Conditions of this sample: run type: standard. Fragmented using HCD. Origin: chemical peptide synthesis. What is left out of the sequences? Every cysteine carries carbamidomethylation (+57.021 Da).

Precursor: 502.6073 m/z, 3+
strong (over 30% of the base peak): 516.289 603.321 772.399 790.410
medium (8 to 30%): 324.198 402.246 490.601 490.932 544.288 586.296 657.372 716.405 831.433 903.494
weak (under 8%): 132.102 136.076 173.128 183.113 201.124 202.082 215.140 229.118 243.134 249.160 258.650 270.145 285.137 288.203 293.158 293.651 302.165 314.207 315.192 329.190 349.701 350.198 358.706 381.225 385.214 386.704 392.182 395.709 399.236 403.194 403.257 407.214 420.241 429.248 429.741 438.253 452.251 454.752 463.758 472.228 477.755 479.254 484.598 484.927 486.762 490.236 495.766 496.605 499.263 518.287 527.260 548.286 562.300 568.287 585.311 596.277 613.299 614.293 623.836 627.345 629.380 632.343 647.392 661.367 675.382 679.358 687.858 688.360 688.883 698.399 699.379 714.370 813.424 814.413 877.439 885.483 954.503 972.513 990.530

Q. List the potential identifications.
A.
* ELRYLDLSNNRL 0.99

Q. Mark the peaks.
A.
y1 132.102
immonium Y 136.076
internal-LS-CO 173.128
internal-LS-H2O 183.113
internal-LS 201.124
internal-SN 202.082
a2 215.140
internal-LD 229.118
b2 243.134
y4 2+ 258.650
y2 288.203
y5-H2O 2+ 293.158
y5-NH3 2+ 293.651
y5 2+ 302.165
b5-H2O 2+ 329.190
y6-H2O 2+ 349.701
y6 2+ 358.706
b3-H2O 381.225
b6-H2O 2+ 386.704
internal-YLD 392.182
b6 2+ 395.709
b3 399.236
y3 402.246
y7-H2O 2+ 407.214
b7 2+ 452.251
y8-H2O 2+ 463.758
internal-SNNR 472.228
b8-H2O 2+ 486.762
b8 2+ 495.766
prec-H2O 3+ 496.605
y4-NH3 499.263
y4 516.289
b4-H2O 544.288
internal-RYLD 548.286
b4 562.300
y5-H2O 585.311
y5-NH3 586.296
y5 603.321
y10-NH3 2+ 623.836
y10 2+ 632.343
a5 647.392
b5-H2O 657.372
b5 675.382
b11 2+ 687.858
b11 2+ iso1 688.360
y11 2+ 688.883
y6-H2O 698.399
y6-NH3 699.379
y6 716.405
b6-H2O 772.399
b6 790.410
y7-H2O 813.424
y7-NH3 814.413
y7 831.433
b7-H2O 885.483
b7 903.494
b8-H2O 972.513
b8 990.530

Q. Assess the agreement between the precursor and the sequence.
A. Calc. m/z 502.6072, error +0.2 ppm.

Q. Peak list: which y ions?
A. y1, y2, y3, y4, y5, y6, y7, y10 and y11.